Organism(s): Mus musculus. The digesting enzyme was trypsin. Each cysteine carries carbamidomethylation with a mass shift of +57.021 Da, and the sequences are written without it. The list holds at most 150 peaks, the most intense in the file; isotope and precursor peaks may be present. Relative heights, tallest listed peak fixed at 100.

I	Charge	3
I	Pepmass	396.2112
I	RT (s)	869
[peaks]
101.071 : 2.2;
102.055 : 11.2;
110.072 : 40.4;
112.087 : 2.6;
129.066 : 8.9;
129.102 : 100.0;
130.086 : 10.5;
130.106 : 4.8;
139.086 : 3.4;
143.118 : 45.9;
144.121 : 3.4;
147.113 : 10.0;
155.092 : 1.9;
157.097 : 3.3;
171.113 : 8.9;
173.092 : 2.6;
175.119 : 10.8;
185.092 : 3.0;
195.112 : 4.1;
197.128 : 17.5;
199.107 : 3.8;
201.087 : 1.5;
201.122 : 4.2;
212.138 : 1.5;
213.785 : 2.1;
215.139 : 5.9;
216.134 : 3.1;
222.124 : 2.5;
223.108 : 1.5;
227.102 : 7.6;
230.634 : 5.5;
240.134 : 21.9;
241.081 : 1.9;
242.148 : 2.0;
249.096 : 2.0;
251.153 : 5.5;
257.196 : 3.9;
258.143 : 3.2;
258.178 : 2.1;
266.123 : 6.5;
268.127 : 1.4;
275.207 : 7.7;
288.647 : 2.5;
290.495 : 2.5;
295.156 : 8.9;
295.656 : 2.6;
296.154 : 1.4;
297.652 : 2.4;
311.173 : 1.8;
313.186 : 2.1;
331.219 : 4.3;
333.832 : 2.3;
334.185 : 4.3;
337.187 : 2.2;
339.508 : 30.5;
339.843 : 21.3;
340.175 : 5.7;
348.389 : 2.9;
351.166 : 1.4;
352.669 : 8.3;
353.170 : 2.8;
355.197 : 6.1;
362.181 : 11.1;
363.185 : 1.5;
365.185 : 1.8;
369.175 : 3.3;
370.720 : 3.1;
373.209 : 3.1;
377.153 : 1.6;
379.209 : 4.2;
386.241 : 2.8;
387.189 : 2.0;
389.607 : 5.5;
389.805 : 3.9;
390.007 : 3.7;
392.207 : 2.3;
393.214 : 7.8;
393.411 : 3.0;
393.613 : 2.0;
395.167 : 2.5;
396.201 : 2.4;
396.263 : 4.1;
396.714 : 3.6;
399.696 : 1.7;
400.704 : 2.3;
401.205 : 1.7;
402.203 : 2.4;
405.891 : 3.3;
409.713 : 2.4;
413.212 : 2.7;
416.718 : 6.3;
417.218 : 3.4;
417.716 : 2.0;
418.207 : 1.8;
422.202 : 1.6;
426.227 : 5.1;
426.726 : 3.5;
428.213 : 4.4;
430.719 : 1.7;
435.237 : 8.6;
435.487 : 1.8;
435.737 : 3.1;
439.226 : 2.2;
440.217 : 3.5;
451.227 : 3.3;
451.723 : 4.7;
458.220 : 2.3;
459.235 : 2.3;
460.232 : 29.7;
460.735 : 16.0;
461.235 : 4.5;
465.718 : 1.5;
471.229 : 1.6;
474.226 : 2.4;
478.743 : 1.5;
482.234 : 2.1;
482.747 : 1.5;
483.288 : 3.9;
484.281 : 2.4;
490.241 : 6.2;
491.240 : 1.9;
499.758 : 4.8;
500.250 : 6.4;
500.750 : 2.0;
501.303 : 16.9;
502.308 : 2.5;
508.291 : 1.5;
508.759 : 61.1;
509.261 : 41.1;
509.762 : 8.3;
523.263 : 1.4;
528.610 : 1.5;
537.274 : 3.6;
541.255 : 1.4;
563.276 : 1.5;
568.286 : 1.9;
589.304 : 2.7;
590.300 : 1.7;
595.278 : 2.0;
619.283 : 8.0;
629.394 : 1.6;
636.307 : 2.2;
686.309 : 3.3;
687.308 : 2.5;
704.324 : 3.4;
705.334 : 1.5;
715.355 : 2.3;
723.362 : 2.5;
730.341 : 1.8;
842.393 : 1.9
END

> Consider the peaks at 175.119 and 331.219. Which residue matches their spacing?
Gap 156.100: arginine (R), residue mass 156.101.

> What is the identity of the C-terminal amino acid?
Residue: arginine (R).

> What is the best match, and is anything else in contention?
AVPSKN(+0.98)EERR (0.99)

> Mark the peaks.
- 175.119: y1
- 331.219: y2
- 230.634: y3++
- 589.304: y4
- 295.156: y4++
- 704.324: y5
- 352.669: y5++
- 416.718: y6++
- 460.232: y7++
- 508.759: y8++
- 339.508: y8+++
- 171.113: b2
- 355.197: b4
- 483.288: b5
- 242.148: b5++
- 222.124: y3-NH3++
- 451.227: y7-H2O++
- 451.723: y7-NH3++
- 499.758: y8-H2O++
- 500.250: y8-NH3++
- 337.187: b4-H2O
- 143.118: a2
- 313.186: internal-PSK
- 428.213: internal-PSKN(+0.98)
- 102.055: imm. E
- 112.087: imm. R-NH3
- 144.121: a2 isotope
- 295.656: y4++ isotope
- 339.843: y8+++ isotope
- 340.175: y8+++ 2nd isotope
- 353.170: y5++ isotope
- 417.218: y6++ isotope
- 417.716: y6++ 2nd isotope
- 460.735: y7++ isotope
- 461.235: y7++ 2nd isotope
- 500.750: y8-NH3++ isotope
- 509.261: y8++ isotope
- 509.762: y8++ 2nd isotope